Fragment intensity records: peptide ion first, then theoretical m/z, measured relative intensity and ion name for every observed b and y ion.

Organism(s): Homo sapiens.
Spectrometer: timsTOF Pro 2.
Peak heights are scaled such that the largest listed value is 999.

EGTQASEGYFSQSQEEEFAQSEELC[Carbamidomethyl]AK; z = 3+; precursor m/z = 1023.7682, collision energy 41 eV
416.178 999 b4
491.265 764 y4
1155.497 722 y19++
378.181 714 y3
836.382 621 y7
1035.478 579 y9
1184.008 546 y20++
487.215 520 b5
574.247 520 b6
1182.546 520 y10
482.724 495 y8++
749.350 495 y6
1070.443 428 b10
760.311 420 b8
956.915 361 y16++
923.374 344 b9
288.119 327 b3
964.440 319 y8
620.307 252 y5
703.289 227 b7
591.777 218 y10++
1000.431 218 y17++
1311.589 193 y11
1440.631 109 y12
1248.529 101 y21++
1372.565 101 b13
1500.624 101 b14
1157.475 92 b11
1569.674 92 y13
1285.533 84 b12

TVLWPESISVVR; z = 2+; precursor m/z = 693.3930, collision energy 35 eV
314.207 999 b3
660.404 829 y6
1072.579 617 y9
789.446 425 y7
886.499 234 y8

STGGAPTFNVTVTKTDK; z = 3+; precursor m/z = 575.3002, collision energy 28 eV
675.867 999 y12++
1005.557 566 y9
592.330 514 y5
491.282 463 y4
627.340 411 y11++
768.407 411 y15++
691.398 375 y6
346.203 367 y6++
363.187 367 y3
576.817 367 y10++
792.446 353 y7
891.515 353 y8
719.336 323 b8
1152.626 242 y10
789.394 81 b16++
303.130 73 b4
446.261 73 y8++
1253.674 73 y11

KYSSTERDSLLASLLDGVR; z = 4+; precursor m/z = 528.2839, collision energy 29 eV
640.828 999 b11++
676.346 582 b12++
280.164 340 y5++
331.209 291 y3
672.404 281 y6
559.320 242 y5
1054.480 213 b9
446.236 204 y4
759.436 204 y7
379.198 97 b3

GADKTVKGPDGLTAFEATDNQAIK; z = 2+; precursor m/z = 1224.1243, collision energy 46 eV
459.293 999 y4
969.500 666 b10
1240.653 450 b13
573.336 431 y5
700.399 215 b7

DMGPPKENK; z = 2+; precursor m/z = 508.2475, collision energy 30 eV
712.399 999 y6
869.382 679 b8
390.198 539 y3
769.420 529 y7
615.346 519 y5
518.293 230 y4
401.149 200 b4